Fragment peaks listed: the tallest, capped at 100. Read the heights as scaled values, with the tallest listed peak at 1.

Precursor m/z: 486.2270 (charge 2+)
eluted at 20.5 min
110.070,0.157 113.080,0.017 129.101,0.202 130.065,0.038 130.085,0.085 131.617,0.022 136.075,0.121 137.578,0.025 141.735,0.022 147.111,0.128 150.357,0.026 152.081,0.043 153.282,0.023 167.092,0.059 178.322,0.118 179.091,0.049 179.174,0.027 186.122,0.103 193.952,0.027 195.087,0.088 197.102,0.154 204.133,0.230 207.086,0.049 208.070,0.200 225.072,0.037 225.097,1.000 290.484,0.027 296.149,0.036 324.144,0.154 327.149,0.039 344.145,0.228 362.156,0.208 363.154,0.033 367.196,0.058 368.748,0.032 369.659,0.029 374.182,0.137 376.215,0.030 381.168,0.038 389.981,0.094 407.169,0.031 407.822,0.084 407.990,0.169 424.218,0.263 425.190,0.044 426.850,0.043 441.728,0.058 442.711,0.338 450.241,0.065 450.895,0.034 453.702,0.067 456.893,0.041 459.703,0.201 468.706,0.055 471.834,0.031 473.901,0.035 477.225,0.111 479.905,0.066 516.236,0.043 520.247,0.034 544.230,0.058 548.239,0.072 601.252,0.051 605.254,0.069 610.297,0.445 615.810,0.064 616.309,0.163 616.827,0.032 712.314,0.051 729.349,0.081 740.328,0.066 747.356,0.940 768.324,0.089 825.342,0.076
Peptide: SHHWGYGK
Estimated probability: 99%
Modified residues: none | Elemental formula: C45H58N14O11 | Calculated monoisotopic mass: 970.4409 Da | Error: -1.5 ppm | Intensity explained: 68% | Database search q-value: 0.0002 | Taxon: Bos taurus
Ions assigned: 147.111 [y1 +K], 204.133 [y2 +G], 367.196 [y3 +Y], 424.218 [y4 +G], 610.297 [y5 +W], 747.356 [y6 +H], 374.182 [y6(2+)], 442.711 [y7(2+) +H], 225.097 [b2 +SH], 362.156 [b3 +H], 548.239 [b4 +W], 605.254 [b5 +G], 768.324 [b6 +Y], 825.342 [b7 +G], 129.101 [y1-18], 130.085 [y1-17], 186.122 [y2-18], 207.086 [b2-18], 344.145 [b3-18], 197.102 [a2], 740.328 [a6], 477.225 [precursor-18(2+)], 296.149 [int. HW-28], 324.144 [int. HW], 381.168 [int. HWG], 407.169 [int. WGY], 544.230 [int. HWGY], 110.070 [imm. H], 136.075 [imm. Y]

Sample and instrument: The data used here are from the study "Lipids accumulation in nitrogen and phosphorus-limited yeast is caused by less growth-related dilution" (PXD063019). Species listed for the study: Yarrowia lipolytica and Rhodotorula toruloides. Sample details: strain: IFO0880; material: cells; method: label-free data-dependent acquisition, Orbitrap Fusion Lumos. The enzyme used for digestion was trypsin. How were the ions fragmented? By HCD.